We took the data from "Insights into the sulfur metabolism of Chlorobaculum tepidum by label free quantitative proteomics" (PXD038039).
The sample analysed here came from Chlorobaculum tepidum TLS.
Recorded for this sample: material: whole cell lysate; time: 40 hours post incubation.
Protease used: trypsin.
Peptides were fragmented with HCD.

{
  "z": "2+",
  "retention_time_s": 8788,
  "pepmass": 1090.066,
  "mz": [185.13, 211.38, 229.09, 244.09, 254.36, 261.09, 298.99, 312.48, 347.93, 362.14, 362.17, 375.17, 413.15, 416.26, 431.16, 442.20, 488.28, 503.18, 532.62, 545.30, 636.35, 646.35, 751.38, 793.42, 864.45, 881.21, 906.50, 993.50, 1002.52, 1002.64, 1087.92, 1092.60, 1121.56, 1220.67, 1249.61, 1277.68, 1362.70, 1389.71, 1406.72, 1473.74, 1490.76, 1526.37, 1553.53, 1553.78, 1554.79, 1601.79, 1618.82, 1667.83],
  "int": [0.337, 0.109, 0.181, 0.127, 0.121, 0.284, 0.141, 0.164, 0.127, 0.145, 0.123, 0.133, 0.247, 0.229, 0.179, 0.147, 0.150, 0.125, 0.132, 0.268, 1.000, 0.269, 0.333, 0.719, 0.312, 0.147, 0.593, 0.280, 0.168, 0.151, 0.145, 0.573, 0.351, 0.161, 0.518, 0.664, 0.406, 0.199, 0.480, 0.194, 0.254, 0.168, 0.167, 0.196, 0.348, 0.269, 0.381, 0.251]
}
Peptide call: ALVNNNFEGQSVIFTGALER - strong
PTMs: none | Formula: C96H151N27O31 | Calculated mass: 2178.1069 Da | Bond coverage: 12 of 19 | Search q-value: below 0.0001 | Neutral mass: 2178.117 Da | Residues whose order the peaks leave open: A1-L2, V3-N5, S11-V12, A17-R20
Interpreted peaks:
  488.28 y4
  545.30 y5
  646.35 y6
  793.42 y7
  906.50 y8
  1092.60 y10
  1220.67 y11
  1277.68 y12
  1406.72 y13
  1553.78 y14
  1667.83 y15
  185.13 b2
  1389.71 y13-NH3
  442.20 internal VNNN
  1554.79 y14 isotope